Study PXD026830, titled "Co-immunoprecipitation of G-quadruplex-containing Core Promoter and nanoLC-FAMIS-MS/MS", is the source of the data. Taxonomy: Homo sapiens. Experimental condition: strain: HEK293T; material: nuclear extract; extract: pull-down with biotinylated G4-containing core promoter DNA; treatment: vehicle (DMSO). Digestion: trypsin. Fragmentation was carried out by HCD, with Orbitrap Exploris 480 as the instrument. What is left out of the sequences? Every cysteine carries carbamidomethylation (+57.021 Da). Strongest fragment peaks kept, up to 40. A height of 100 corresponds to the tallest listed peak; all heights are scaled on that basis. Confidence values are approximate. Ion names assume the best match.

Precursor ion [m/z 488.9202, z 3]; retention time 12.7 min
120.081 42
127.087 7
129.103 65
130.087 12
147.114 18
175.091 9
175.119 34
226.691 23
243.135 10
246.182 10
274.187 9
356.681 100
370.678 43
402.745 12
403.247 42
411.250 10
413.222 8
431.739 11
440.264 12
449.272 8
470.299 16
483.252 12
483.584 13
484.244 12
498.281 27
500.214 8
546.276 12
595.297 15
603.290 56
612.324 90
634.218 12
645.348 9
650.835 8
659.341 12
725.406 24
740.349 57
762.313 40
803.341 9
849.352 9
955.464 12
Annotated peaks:
- y_1 +R, 175.12
- y_2 +V, 274.19
- y_3 +H, 411.25
- y_4 +S, 498.28
- y_5 +N, 612.32
- y_6 +L, 725.41
- y_7^2 +H, 431.74
- y_11^2, 659.34
- b_5, 603.29
- b_6 +H, 740.35
- b_6^2, 370.68
- b_8^2 +LN, 484.24
- y_5-NH3, 595.30
- y_11-NH3^2, 650.84
- p-NH3^3, 483.25
- immonium F, 120.08
- p-NH3^3+i, 483.58
Best hit: FSRPDHLNSHVR
Confidence in the match: near certain
Alternative assignments: none
PTMs: none | Elemental formula: C63H97N23O18 | Error: +0.4 ppm | Share of listed intensity explained: 51% | Bonds covered: 8 of 11 | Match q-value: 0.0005 | Protein match: Myc-associated zinc finger protein (MAZ, P56270) | Taxon: Homo sapiens | Precursor neutral mass: 1463.739 Da | Peptide ends: one end was not made by the enzyme | Residues whose order the peaks leave open: S2-D5